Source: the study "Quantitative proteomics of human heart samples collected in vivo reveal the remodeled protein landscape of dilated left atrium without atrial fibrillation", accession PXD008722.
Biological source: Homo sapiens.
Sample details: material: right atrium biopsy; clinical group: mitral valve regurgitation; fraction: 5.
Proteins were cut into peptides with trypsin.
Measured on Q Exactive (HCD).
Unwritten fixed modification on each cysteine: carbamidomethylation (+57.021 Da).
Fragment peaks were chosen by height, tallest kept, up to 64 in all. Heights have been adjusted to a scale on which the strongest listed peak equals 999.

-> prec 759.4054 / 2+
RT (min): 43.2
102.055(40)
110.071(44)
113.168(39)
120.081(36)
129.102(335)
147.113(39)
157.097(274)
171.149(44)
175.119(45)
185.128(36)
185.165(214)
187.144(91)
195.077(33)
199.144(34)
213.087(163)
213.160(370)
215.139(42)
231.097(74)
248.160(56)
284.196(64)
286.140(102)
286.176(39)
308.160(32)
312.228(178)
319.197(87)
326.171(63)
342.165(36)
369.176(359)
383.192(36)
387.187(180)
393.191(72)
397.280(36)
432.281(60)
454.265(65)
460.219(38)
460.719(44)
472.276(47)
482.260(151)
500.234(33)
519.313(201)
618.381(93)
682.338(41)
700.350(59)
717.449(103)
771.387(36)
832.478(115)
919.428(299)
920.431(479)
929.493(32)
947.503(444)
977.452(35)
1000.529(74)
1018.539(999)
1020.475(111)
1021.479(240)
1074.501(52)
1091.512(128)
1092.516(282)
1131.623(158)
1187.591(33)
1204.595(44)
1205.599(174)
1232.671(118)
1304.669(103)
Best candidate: GVETIAN(deam)DVVSLATK
Confidence: high, 99%
Other contenders: none
Modified residues: deamidation on N7
Molecular formula: C65H112N16O25
Monoisotopic mass: 1516.7985 Da
Mass error: -1.5 ppm
Matched intensity: 56%
Taxon: Homo sapiens
Precursor neutral mass: 1516.796 Da
What each peak is:
102.055 → imm E
129.102 → a2
147.113 → y1
157.097 → b2
171.149 → internal VV-CO
185.128 → internal IA
187.144 → internal TI-CO
199.144 → internal VV
213.087 → internal ET-H2O
215.139 → internal TI
231.097 → internal ET
248.160 → y2
286.140 → b3
286.176 → internal TIA
319.197 → y3
369.176 → b4-H2O
387.187 → b4
432.281 → y4
482.260 → b5-H2O
519.313 → y5
618.381 → y6
717.449 → y7
832.478 → y8
929.493 → y9-H2O
947.503 → y9
1000.529 → y10-H2O
1018.539 → y10
1131.623 → y11
1232.671 → y12